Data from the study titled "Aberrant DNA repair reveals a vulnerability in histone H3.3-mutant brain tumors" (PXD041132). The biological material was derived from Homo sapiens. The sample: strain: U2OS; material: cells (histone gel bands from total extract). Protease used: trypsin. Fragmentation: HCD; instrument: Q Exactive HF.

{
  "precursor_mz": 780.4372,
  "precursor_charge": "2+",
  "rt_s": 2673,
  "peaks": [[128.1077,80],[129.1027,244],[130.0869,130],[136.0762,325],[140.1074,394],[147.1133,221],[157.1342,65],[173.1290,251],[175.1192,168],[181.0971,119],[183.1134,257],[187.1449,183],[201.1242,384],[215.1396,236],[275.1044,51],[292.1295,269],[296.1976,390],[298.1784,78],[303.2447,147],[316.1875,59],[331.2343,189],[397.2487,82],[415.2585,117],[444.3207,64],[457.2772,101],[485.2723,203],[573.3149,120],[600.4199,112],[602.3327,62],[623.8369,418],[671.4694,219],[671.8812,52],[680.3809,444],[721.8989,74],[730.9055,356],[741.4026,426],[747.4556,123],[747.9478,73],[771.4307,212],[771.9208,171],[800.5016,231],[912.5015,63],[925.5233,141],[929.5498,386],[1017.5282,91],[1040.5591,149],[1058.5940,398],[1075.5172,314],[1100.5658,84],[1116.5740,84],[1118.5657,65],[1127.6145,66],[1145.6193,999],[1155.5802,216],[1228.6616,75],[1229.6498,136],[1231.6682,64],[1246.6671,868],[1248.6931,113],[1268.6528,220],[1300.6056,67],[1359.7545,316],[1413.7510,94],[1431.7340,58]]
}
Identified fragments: y1 +K 147.1133, y2 +K(prop) 331.2343, y3 +L 444.3207, y4 +R 600.4199, y5 +A 671.4694, y6 +E 800.5016, y7 +E 929.5498, y8 +E 1058.5940, y9 +S 1145.6193, y9^2+ 573.3149, y10 +T 1246.6671, y10^2+ 623.8369, y11 +L 1359.7545, y11^2+ 680.3809, y12^2+ +T 730.9055, b2 +VT 201.1242, b4 +LT 415.2585, b10 1116.5740, b11 +L 1229.6498, b12 +K(prop) 1413.7510, y1-18 129.1027, y1-17 130.0869, y9-18 1127.6145, y10-18 1228.6616, y12-18^2+ 721.8989, b2-18 183.1134, b3-18 296.1976, b4-18 397.2487, a2 173.1290, precursor-18^2+ 771.4307, precursor-17^2+ 771.9208, int. TL-28 187.1449, int. TL 215.1396, int. TLT-18 298.1784, int. TLT 316.1875
Call: VTLTSEEEARLK(prop)K
Reliability: fairly high, 90%
Formula: C67H118N18O24; Precursor error: +2.1 ppm; Explained intensity: 67%; Organism: Homo sapiens